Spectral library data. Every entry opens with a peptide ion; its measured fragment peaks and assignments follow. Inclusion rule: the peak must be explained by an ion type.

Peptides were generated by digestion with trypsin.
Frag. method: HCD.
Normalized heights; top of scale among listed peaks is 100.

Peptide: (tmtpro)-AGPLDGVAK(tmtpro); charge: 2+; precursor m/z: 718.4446
305.215 81 intact tag
348.257 29 a1
376.252 77 b1
433.274 37 b2
451.321 100 y1
522.359 35 y2
643.414 11 b4
678.448 58 y4
758.438 57 b5
793.477 18 y5
815.460 15 b6
914.530 21 b7
985.565 26 b8
1003.613 13 y7
1060.633 30 y8
Reliability: 99%

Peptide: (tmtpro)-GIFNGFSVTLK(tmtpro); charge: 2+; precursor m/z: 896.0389
120.081 12 F immonium
305.214 28 intact tag
362.236 62 b1
447.325 34 a2
451.320 100 y1
475.320 68 b2
564.405 40 y2
594.393 12 a3
622.389 41 b3
647.442 4 y3-H2O
665.452 74 y3
708.437 6 a4
736.432 43 b4
764.520 22 y4
793.453 34 b5
851.552 37 y5
887.031 10 precursor-H2O^2+
887.525 17 precursor-NH3^2+
912.527 27 a6
923.492 4 b6-NH3
940.522 41 b6
998.624 11 y6
1009.544 18 b7-H2O
1010.534 8 b7-NH3
1027.554 46 b7
1055.642 28 y7
1098.628 10 a8
1108.612 21 b8-H2O
1126.623 31 b8
1169.687 17 y8
1209.659 13 b9-H2O
1227.670 29 b9
1316.754 19 y9
1322.746 12 b10-H2O
1340.752 15 b10
1429.829 4 y10
Reliability: 99%

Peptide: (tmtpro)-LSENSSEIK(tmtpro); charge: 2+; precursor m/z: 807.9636
305.215 53 intact tag
390.304 30 a1
418.299 74 b1
451.320 100 y1
505.331 23 b2
564.405 43 y2
606.377 9 a3
634.373 22 b3
693.446 14 y3
720.423 5 a4
748.416 22 b4
780.479 22 y4
798.958 20 precursor-H2O^2+
835.449 21 b5
867.511 19 y5
894.487 5 a6
904.472 7 b6-H2O
922.480 16 b6
964.529 4 y6-NH3
981.555 18 y6
1023.533 8 a7
1033.514 11 b7-H2O
1034.505 5 b7-NH3
1051.524 65 b7
1110.600 9 y7
1136.615 6 a8
1164.608 33 b8
1197.630 32 y8
Reliability: 99%

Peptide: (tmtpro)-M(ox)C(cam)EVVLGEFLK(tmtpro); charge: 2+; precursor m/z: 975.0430
120.081 7 F immonium
305.214 46 intact tag
389.150 9 internal C(cam)EV
451.320 100 y1
452.251 17 b1
548.284 7 b2-CH4SO
564.404 32 y2
677.325 37 b3-CH4SO
711.473 33 y3
741.323 22 b3
776.394 47 b4-CH4SO
812.398 8 a4
840.392 31 b4
840.514 13 y4
875.463 54 b5-CH4SO
897.538 60 y5
939.461 29 b5
943.042 34 precursor-CH4SO^2+
988.549 31 b6-CH4SO
1010.621 40 y6
1045.567 8 b7-CH4SO
1046.567 8 b7-CH4SO iso1
1052.547 14 b6
1053.545 16 b6 iso1
1109.689 20 y7
1110.689 27 y7 iso1
1174.607 20 b8-CH4SO
1175.614 23 b8-CH4SO iso1
1208.752 5 y8
1209.757 6 y8 iso1
1238.608 9 b8
1239.604 9 b8 iso1
1321.674 13 b9-CH4SO
1322.681 19 b9-CH4SO iso1
Reliability: 99%

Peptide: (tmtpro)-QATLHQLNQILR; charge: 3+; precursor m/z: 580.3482
101.071 6 Q immonium
110.072 100 H immonium
158.093 4 y1-NH3
175.119 22 y1
243.109 5 internal NQ
251.151 3 internal LH
266.125 7 internal HQ
271.177 4 y2-NH3
288.203 5 y2
305.215 7 intact tag
356.193 9 internal QLN
401.288 4 y3
405.278 3 a1
428.254 8 b5^2+
433.274 17 b1
492.284 10 b6^2+
504.311 19 b2
511.300 7 y8^2+
529.346 5 y4
574.673 3 precursor-NH3^3+
577.363 4 a3
587.348 13 b3-H2O
605.358 41 b3
605.847 4 b8^2+
626.363 3 y5-NH3
643.389 19 y5
669.878 3 b9^2+
690.447 8 a4
700.432 10 b4-H2O
718.443 36 b4
756.473 38 y6
855.501 3 b5
867.506 11 y7-NH3
884.532 45 y7
1004.556 3 y8-NH3
1021.591 20 y8
1134.676 5 y9
1235.723 4 y10
1306.760 5 y11
Reliability: 99%